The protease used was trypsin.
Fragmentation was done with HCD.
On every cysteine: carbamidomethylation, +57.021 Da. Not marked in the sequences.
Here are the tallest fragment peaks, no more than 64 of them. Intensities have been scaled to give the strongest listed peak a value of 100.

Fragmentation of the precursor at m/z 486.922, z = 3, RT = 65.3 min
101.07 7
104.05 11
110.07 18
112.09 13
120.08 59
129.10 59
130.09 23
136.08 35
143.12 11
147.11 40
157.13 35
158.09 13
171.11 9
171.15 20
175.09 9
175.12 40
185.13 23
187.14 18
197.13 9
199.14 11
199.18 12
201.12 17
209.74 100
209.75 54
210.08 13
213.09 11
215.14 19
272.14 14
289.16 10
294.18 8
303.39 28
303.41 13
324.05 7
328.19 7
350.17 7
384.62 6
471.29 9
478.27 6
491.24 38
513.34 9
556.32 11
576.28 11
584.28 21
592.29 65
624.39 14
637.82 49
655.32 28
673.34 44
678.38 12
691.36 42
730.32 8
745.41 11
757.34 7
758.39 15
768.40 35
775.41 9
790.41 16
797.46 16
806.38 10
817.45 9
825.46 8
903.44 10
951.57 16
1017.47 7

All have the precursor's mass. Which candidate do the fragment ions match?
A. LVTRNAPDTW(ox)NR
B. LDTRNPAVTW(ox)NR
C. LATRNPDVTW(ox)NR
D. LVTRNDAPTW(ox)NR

Pick C, LATRNPDVTW(ox)NR. Matching b and y ions: 5 for A, 7 for B, 12 for C and 5 for D.

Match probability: 0.90
Assignments: imm. R-NH3 at 112.09, a(2) at 157.13, y(1)-NH3 at 158.09, y(1) at 175.12, b(2) at 185.13, y(2)-NH3 at 272.14, y(2) at 289.16, y(3) at 491.24, b(5) at 556.32, y(4) at 592.29, y(10)++ at 637.82, y(11)++ at 673.34, y(5) at 691.36, b(7) at 768.40, y(6) at 806.38, y(7) at 903.44